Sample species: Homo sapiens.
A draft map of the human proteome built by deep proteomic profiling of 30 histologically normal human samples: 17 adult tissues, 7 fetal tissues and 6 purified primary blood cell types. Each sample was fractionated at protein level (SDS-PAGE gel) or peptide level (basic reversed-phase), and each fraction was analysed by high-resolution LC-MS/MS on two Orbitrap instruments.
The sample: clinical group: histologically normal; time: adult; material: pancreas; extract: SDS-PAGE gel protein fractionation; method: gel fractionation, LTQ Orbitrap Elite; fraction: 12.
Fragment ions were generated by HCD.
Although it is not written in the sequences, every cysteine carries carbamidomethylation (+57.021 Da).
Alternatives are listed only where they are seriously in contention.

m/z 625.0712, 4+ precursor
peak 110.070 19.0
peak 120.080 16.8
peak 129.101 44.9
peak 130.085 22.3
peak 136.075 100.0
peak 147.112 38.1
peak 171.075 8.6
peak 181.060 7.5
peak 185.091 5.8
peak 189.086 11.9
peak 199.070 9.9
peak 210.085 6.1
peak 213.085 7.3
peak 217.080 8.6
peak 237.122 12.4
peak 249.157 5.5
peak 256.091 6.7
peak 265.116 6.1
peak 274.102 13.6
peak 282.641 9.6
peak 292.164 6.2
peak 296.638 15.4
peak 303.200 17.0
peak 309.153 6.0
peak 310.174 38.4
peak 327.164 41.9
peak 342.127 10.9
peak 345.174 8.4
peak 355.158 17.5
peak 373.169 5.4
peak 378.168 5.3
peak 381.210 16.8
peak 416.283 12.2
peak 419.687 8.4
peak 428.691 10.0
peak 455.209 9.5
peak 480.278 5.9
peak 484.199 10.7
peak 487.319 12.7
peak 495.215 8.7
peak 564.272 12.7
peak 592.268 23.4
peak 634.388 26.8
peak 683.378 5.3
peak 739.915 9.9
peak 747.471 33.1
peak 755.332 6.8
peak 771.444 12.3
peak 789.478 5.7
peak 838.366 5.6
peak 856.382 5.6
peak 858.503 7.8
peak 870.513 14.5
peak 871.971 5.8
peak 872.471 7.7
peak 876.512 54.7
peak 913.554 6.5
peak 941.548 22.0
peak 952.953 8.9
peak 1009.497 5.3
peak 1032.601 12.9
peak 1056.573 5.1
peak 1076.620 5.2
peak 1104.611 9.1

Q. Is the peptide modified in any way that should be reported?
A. No modification to report.

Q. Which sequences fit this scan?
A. PDELHYTYLDTFGRPVIVAYK
Confidence: very high, 99%

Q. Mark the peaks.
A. 110.070: immonium H, 120.080: immonium F, 129.101: y(1)-H2O, 130.085: y(1)-NH3, 136.075: immonium Y, 147.112: y(1), 185.091: a(2), 189.086: int DT-CO, 199.070: int DT-H2O, 213.085: b(2), 217.080: int DT, 237.122: int YT-CO, 265.116: int YT, 292.164: y(2)-H2O, 296.638: b(5)^2+, 310.174: y(2), 342.127: b(3), 378.168: b(6)^2+, 381.210: y(3), 419.687: b(7)-H2O^2+, 428.691: b(7)^2+, 455.209: b(4), 480.278: y(4), 495.215: int DELH, 564.272: a(5), 592.268: b(5), 683.378: y(12)^2+, 739.915: y(13)^2+, 755.332: b(6), 789.478: y(7), 838.366: b(7)-H2O, 856.382: b(7), 871.971: y(15)^2+, 872.471: y(15)^2+ isotope, 952.953: b(16)^2+, 1009.497: b(17)^2+

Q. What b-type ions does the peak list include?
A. b2, b3, b4, b5, b6, b7, b16 and b17.

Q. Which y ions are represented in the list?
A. y1, y2, y3, y4, y7, y12, y13 and y15.